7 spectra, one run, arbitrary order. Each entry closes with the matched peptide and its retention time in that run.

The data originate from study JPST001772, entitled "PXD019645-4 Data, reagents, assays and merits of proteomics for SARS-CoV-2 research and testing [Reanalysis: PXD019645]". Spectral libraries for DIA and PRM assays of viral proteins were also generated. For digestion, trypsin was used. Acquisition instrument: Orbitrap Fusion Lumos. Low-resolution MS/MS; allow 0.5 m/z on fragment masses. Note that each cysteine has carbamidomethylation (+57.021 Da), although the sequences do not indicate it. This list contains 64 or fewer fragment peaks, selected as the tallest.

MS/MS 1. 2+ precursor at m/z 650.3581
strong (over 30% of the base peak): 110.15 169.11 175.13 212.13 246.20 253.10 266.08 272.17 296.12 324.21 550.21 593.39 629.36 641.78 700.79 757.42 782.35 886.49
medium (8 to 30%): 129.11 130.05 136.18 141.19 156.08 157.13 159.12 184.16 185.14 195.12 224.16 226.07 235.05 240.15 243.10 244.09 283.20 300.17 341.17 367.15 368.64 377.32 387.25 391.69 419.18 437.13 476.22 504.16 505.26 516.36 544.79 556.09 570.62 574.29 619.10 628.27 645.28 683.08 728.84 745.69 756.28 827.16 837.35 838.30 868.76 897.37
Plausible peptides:
- NPAMEKLELVR: 99%
Ions assigned: 175.13 y1, 387.25 y3, 516.36 y4, 629.36 y5, 757.42 y6, 886.49 y7, 544.79 y9^2+, 593.39 y10^2+, 212.13 b2, 283.20 b3, 157.13 y1-18, 195.12 b2-17, 266.08 b3-17, 184.16 a2
tR = 8.1 min

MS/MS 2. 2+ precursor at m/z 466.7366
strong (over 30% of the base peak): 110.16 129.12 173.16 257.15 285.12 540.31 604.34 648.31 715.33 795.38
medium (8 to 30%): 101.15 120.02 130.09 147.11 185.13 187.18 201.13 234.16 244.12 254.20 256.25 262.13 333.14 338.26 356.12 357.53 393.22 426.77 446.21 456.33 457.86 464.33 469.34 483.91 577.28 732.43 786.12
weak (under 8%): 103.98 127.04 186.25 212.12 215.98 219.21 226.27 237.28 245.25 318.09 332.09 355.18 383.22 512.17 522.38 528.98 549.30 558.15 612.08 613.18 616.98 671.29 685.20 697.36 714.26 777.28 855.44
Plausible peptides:
- HFAIAMDK: 99%
Ions assigned: 147.11 y1, 262.13 y2, 393.22 y3, 464.33 y4, 577.28 y5, 648.31 y6, 795.38 y7, 285.12 b2, 356.12 b3, 469.34 b4, 540.31 b5, 671.29 b6, 129.12 y1-18, 244.12 y2-18, 446.21 y4-18, 338.26 b3-18, 522.38 b5-18, 257.15 a2, 457.86 parent-18^2+, 103.98 M immonium, 120.02 F immonium
tR = 6.2 min

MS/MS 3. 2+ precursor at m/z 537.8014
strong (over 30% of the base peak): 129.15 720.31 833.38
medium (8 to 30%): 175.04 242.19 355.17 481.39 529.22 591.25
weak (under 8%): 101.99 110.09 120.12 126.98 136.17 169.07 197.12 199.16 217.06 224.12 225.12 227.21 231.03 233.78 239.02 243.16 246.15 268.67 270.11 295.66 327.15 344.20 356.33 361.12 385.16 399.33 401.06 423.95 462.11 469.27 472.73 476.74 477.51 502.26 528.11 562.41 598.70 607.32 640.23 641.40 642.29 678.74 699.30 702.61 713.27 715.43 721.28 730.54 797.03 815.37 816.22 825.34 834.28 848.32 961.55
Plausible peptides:
- LKIEETWR: 99%
Ions assigned: 175.04 y1, 361.12 y2, 462.11 y3, 591.25 y4, 720.31 y5, 833.38 y6, 961.55 y7, 481.39 y7^2+, 242.19 b2, 355.17 b3, 344.20 y2-17, 815.37 y6-18, 224.12 b2-18, 225.12 b2-17, 327.15 a3, 356.33 b3 13C, 721.28 y5 13C, 816.22 y6-18 13C, 834.28 y6 13C
tR = 7.1 min

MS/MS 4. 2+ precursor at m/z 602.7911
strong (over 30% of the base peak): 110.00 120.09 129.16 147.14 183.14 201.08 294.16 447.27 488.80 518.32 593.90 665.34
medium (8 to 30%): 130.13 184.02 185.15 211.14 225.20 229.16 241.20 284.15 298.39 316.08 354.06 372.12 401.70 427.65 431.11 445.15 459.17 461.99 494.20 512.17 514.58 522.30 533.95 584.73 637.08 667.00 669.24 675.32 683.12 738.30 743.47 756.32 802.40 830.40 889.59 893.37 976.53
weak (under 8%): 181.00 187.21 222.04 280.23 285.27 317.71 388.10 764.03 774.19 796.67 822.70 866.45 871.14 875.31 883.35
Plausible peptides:
- EVSSHFSHFK: 99%
Ions assigned: 147.14 y1, 294.16 y2, 431.11 y3, 518.32 y4, 665.34 y5, 802.40 y6, 401.70 y6^2+, 445.15 y7^2+, 976.53 y8, 488.80 y8^2+, 229.16 b2, 316.08 b3, 129.16 y1-18, 211.14 b2-18, 522.30 b5-18, 669.24 b6-18, 756.32 b7-18, 893.37 b8-18, 201.08 a2, 883.35 a8, 593.90 parent-18^2+, 110.00 H immonium, 120.09 F immonium
tR = 4.3 min

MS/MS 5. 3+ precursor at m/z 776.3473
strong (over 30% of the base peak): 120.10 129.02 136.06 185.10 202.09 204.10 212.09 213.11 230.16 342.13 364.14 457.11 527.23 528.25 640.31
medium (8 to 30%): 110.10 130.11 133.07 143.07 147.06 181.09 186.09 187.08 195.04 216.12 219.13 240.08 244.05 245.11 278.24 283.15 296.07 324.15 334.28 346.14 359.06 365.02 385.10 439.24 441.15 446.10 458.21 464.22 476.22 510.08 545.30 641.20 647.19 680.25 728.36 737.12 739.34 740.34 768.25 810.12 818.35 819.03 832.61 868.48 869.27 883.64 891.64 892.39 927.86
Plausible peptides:
- DNEDAFYNSQKFEVLYCGK: 99%
Ions assigned: 147.06 y1, 204.10 y2, 364.14 y3, 527.23 y4, 640.31 y5, 739.34 y6, 868.48 y7, 737.12 y12^2+, 818.35 y13^2+, 230.16 b2, 359.06 b3, 129.02 y1-18, 346.14 y3-18, 212.09 b2-18, 457.11 b4-17, 202.09 a2, 446.10 a4, 120.10 F immonium, 136.06 Y immonium, 365.02 y3 13C, 458.21 b4-17 13C, 641.20 y5 13C
tR = 12.0 min

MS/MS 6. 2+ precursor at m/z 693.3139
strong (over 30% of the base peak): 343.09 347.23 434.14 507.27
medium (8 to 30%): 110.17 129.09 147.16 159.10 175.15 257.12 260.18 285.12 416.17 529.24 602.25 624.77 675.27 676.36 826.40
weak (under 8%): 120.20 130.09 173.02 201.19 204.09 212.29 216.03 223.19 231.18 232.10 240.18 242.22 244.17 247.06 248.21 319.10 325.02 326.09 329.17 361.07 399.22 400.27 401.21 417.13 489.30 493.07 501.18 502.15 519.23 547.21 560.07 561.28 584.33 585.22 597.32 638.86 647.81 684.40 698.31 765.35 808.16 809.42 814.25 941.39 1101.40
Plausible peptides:
- HFCDQHCLLR: 99%
Ions assigned: 175.15 y1, 561.28 y4, 698.31 y5, 826.40 y6, 941.39 y7, 1101.40 y8, 624.77 y9^2+, 285.12 b2, 560.07 b4, 809.42 y6-17, 257.12 a2, 684.40 parent-18^2+, 120.20 F immonium
tR = 5.2 min

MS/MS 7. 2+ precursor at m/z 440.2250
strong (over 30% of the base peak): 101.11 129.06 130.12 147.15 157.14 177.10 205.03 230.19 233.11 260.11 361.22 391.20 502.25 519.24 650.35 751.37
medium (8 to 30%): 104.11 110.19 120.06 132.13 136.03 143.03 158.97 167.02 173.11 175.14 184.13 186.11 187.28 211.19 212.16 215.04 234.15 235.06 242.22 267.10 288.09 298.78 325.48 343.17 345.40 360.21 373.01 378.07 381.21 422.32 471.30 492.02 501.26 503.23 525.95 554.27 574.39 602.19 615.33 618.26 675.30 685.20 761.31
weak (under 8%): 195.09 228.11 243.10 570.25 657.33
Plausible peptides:
- GATMQMLK: 99%
Ions assigned: 147.15 y1, 391.20 y3, 519.24 y4, 650.35 y5, 751.37 y6, 129.06 b2, 230.19 b3, 361.22 b4, 242.22 y2-18, 212.16 b3-18, 343.17 b4-18, 602.19 b6-18, 101.11 a2, 260.11 y2 or y4^2+, 104.11 M immonium
tR = 6.5 min